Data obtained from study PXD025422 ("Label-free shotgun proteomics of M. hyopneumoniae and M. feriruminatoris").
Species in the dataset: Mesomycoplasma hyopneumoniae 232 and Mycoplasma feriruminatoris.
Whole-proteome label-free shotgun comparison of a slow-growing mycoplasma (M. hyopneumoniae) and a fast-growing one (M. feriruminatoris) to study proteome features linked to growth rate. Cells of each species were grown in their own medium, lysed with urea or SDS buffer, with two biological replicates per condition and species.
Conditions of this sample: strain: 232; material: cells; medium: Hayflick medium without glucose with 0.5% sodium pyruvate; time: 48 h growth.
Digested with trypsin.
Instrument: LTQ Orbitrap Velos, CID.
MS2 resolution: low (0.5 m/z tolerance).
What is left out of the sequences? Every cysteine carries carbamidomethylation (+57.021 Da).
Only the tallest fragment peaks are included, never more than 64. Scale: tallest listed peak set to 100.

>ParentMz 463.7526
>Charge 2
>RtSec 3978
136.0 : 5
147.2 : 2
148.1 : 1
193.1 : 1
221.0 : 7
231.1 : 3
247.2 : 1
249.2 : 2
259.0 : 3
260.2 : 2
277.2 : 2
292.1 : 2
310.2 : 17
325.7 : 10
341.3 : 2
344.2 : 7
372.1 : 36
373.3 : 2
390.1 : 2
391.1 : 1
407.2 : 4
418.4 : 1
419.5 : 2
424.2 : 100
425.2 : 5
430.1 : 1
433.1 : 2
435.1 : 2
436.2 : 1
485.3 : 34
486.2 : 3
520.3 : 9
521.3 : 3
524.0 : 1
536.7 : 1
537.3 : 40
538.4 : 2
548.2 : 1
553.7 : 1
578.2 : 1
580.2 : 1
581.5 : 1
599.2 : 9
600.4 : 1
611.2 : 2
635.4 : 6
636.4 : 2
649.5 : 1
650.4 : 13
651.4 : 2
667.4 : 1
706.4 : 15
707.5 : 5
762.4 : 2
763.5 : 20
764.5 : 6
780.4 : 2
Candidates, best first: {"YGADFIIK": 0.99}
Calculated monoisotopic mass: 925.4909 Da; Explained intensity: 20%; Bond coverage: 5 of 7; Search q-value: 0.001; Precursor neutral mass: 925.491 Da; Order not shown by the fragments: F5-I7
Fragment matches:
| m/z | ion |
|---|---|
| 147.2 | y1 |
| 221.0 | b2 |
| 292.1 | b3 |
| 407.2 | b4 |
| 520.3 | y4 |
| 521.3 | y4 isotope |
| 635.4 | y5 |
| 636.4 | y5 isotope |
| 706.4 | y6 |
| 707.5 | y6 isotope |
| 763.5 | y7 |
| 764.5 | y7 isotope |